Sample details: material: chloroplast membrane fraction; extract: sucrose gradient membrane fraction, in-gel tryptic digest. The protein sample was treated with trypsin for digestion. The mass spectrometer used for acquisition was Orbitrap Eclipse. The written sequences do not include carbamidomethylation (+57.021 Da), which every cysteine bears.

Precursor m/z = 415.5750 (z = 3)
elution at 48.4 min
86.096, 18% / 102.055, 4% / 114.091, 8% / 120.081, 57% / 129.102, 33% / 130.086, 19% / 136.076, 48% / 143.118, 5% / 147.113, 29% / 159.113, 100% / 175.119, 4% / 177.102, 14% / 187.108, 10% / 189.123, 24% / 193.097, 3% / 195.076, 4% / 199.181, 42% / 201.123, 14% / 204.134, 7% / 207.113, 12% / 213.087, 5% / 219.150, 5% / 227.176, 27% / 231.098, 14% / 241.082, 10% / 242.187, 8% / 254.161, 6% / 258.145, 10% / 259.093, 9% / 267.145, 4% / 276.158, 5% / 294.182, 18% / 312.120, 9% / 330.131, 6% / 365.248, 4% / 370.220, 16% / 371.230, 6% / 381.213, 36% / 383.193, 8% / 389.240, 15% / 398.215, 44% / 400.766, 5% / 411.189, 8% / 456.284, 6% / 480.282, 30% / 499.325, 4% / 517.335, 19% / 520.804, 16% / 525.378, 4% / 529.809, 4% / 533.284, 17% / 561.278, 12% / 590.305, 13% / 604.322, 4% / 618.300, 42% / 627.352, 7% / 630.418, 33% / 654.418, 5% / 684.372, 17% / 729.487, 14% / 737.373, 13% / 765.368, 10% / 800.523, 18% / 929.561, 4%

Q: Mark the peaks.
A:
y1	147.11
y2	276.16
y3	389.24
y4	517.34
y5	630.42
y6	729.49
y6^2+	365.25
y7	800.52
y7^2+	400.77
y8	929.56
y9^2+	529.81
b2	187.11
y1-18	129.10
y1-17	130.09
y2-18	258.15
y3-18	371.23
y4-18	499.33
y8-18^2+	456.28
y9-18^2+	520.80
a2	159.11
int. EEA-18	312.12
int. EEA	330.13
imm L/I	86.10
imm E	102.06

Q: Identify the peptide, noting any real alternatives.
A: SVEEAVIKLEK - very strong
Likely co-fragmented peptide: RPSGYGFVSFK/3 at m/z 415.55, with b2 254.16, y2 294.18, y3 381.21, b4 398.22, y4 480.28, b5 561.28, b6 618.30, y5 627.35, y6 684.37, b7 765.37